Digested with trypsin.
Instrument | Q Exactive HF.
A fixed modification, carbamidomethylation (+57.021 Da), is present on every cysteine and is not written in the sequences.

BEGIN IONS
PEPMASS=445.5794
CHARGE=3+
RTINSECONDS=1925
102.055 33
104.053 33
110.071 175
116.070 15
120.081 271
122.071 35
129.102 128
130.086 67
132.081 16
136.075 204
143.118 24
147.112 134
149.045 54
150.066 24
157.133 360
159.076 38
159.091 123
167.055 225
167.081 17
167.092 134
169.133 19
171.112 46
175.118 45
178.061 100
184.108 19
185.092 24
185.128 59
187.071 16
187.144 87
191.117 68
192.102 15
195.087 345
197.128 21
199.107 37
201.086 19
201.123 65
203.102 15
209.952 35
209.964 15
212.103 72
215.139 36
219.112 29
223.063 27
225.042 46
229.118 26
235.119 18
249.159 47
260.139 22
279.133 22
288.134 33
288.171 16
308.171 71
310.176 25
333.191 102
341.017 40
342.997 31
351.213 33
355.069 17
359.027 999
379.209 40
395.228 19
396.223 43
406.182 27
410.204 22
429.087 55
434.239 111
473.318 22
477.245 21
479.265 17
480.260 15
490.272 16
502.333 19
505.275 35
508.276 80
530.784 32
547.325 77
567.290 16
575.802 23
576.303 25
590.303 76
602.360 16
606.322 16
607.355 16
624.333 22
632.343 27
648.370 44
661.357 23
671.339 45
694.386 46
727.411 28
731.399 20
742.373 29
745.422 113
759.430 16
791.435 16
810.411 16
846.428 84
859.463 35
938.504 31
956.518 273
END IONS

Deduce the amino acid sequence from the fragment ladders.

For the precursor at m/z 445.5794 in charge state 3+, the neutral mass is 1333.716 Da.

y ions, from the C-terminus, starting at water plus a proton (19.018):
y1 147.112: +128.094 = K
y2 333.191: +186.079 = W
y3 434.239: +101.048 = T
y4 547.325: +113.086 = L/I
y5 648.370: +101.045 = T
y6 745.422: +97.052 = P
y7 859.463: +114.041 = N
y8 956.518: +97.055 = P
From the final y ion to the whole peptide (MH+): 378.21 = a gap, left open

b ladder as read from the N-terminus, with a proton (1.007) as the base:
b2 185.128: +184.121 = a gap that fits A + L/I (order open)
b4 379.209: +194.081 = a gap that fits G + H (order open)
b6 590.303: +211.094 = a gap that fits N + P (order open)

Putting the steps together: <gap 184.121><gap 194.081>PNPTLTWK. This is not a full sequence. L is written for L/I.

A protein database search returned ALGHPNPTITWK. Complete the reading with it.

184.121 Da is AL, whose residues add up to 184.121.
194.081 Da is GH, whose residues add up to 194.080.
Its calculated mass is 1333.714 Da, and the precursor gives 1333.716.

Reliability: secure, 99%
Matched peaks:
m/z 110.071: imm H
m/z 129.102: y1-H2O
m/z 130.086: y1-NH3
m/z 147.112: y1
m/z 157.133: a2
m/z 159.091: imm W
m/z 185.128: b2
m/z 308.171: internal LGH
m/z 333.191: y2
m/z 351.213: a4
m/z 379.209: b4
m/z 406.182: internal GHPN
m/z 410.204: internal PNPT
m/z 434.239: y3
m/z 547.325: y4
m/z 567.290: y10-NH3 2+
m/z 575.802: y10 2+
m/z 576.303: y10 2+ iso1
m/z 590.303: b6
m/z 624.333: internal PNPTIT
m/z 632.343: y11 2+
m/z 648.370: y5
m/z 727.411: y6-H2O
m/z 745.422: y6
m/z 859.463: y7
m/z 938.504: y8-H2O
m/z 956.518: y8